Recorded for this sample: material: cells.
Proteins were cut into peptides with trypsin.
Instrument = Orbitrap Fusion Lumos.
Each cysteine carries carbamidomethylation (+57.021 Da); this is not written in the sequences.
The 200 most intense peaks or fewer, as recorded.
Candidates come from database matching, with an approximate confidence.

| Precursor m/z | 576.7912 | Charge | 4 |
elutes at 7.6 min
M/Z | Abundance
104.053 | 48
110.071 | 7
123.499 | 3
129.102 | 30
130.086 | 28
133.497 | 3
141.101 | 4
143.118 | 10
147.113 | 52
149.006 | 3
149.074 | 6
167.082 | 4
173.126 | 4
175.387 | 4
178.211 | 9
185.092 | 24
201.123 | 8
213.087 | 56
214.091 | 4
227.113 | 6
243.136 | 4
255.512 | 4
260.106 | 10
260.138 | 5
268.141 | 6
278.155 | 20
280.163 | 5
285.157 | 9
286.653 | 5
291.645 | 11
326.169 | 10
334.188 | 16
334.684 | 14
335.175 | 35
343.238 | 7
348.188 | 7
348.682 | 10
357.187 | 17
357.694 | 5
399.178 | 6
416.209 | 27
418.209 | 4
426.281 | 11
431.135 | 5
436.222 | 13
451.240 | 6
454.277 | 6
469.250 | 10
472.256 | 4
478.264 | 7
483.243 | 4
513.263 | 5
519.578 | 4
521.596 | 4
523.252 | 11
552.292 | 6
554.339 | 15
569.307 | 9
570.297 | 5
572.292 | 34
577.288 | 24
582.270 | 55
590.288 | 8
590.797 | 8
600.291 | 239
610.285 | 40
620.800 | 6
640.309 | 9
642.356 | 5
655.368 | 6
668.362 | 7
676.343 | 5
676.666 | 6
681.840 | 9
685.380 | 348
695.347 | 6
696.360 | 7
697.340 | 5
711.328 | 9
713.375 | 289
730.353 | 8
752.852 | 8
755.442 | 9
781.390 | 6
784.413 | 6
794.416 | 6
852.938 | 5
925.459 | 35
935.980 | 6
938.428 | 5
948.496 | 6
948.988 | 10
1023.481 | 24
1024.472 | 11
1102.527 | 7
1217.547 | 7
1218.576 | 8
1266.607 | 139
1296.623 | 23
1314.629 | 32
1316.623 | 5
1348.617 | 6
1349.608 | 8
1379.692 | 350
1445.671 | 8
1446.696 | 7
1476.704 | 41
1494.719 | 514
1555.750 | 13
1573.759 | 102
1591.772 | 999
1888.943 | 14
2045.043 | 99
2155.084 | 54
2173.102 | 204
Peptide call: MQRPSLPDLSRPNTTSSTGMK
ID confidence: high, 99%
Modifications: none; Monoisotopic mass: 2303.1362 Da; Precursor mass error: -0.2 ppm; Explained intensity: 87%; Bond coverage: 18 of 20; Neutral mass: 2303.136 Da; Order not fixed by the main ion series: P12-T14
Marked peaks:
mz,ion
104.053,imm M
129.102,y1-18
130.086,y1-17
147.113,y1
167.082,int. PS-18
173.126,int. SL-28
185.092,int. PS
201.123,int. SL
213.087,int. PD
214.091,int. PD iso1
260.106,b2
278.155,y2
291.645,b5-18^2
326.169,int. LPD
335.175,y3
348.188,b6-18^2
348.682,b6-17^2
399.178,b3-17
416.209,b3
418.209,y4-18
436.222,y4
454.277,int. RPSL
469.250,int. QRPS
513.263,b4
523.252,y5
569.307,int. PDLSR
572.292,precursor-18^4
590.288,y11^2
600.291,b5
610.285,y6
681.840,y13-17^2
685.380,a6
711.328,y7
713.375,b6
852.938,y16^2
925.459,b8
1023.481,y10
1266.607,y12
1379.692,y13
1476.704,y14-18
1494.719,y14
1573.759,y15-18
1591.772,y15
1888.943,y18
2045.043,y19
2155.084,y20-18
2173.102,y20